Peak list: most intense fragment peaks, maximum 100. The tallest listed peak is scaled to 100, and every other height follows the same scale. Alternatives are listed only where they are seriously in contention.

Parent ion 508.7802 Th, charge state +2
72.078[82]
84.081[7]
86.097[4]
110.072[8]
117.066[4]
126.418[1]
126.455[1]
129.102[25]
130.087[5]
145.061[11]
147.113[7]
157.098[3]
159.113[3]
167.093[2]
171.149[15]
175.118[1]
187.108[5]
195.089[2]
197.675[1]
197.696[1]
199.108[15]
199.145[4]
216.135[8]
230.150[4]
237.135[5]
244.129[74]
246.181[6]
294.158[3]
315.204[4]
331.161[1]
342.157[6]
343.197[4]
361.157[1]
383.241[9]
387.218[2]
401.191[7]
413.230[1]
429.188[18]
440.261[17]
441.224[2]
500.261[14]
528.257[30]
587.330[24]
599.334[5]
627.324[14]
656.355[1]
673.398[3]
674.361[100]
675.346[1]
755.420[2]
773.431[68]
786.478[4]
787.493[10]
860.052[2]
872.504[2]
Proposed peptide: SGVVSFGHVK
Match probability: 99%
Mods: none
Chemical formula: C46H73N13O13
Calculated monoisotopic mass: 1015.5451 Da
Precursor mass error: +0.8 ppm
Matched intensity: 71%
Backbone bonds with an ion: 8 of 9
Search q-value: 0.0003
Precursor neutral mass: 1015.546 Da
Peptide ends: one end was not made by the enzyme
Order not shown by the fragments: S1-G2
Identified fragments: y6 = 674.361, b3 = 244.129, y7 = 773.431, y1-H2O = 129.102, y5 = 587.330, SFGH internal = 429.188, y4 = 440.261, VV-CO internal = 171.149, prec-NH3++ = 500.261, b2 = 145.061, y3 = 383.241, a3 = 216.135, imm H = 110.072, imm K-NH3 = 84.081, y1 = 147.113, FGH internal = 342.157, y2 = 246.181, HV internal = 237.135, VS internal = 187.108, y1-NH3 = 130.087, a4 = 315.204, VV internal = 199.145, a2 = 117.066, b4 = 343.197, GHV internal = 294.158, GV internal = 157.098, VS-CO internal = 159.113, FGHV internal = 441.224, y7++ = 387.218, y7-H2O = 755.420, y8 = 872.504, GH internal = 195.089, GH-CO internal = 167.093, y6-H2O = 656.355

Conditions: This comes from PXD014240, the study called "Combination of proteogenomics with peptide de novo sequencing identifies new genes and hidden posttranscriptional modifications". Sample species: Sordaria macrospora. Sample details: strain: R19027 (wild type); genotype: wild type; genome: PRJNA391581; material: mycelium; time: 7 days; medium: BMM liquid medium; method: trypsin digestion, pH 8. The digesting enzyme was trypsin.